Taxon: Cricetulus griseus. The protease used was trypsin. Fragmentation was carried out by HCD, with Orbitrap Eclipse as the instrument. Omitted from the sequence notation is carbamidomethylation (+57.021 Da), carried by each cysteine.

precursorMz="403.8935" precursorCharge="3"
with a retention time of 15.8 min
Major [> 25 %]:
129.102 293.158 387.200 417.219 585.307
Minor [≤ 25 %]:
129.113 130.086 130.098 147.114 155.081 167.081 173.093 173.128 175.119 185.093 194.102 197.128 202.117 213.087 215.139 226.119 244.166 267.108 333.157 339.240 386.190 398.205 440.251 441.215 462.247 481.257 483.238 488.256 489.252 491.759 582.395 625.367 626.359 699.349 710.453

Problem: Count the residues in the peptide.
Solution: 11 residues.

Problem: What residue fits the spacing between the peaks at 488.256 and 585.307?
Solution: The gap equals 97.051 and corresponds to proline (P), which has a residue mass of 97.053.

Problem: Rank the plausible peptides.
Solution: VKPSVNPANQR
Estimated probability: 0.99

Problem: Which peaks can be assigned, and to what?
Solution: 129.11 -> immonium R, 175.12 -> y(1)+, 293.16 -> y(5)++, 398.21 -> internal PSVN, 417.22 -> y(3)+, 483.24 -> y(9)-NH3++, 488.26 -> y(4)+, 491.76 -> y(9)++, 585.31 -> y(5)+, 625.37 -> b(6)+, 699.35 -> y(6)+

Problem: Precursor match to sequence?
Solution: A theoretical m/z of 403.8948 puts the error at -3.2 ppm.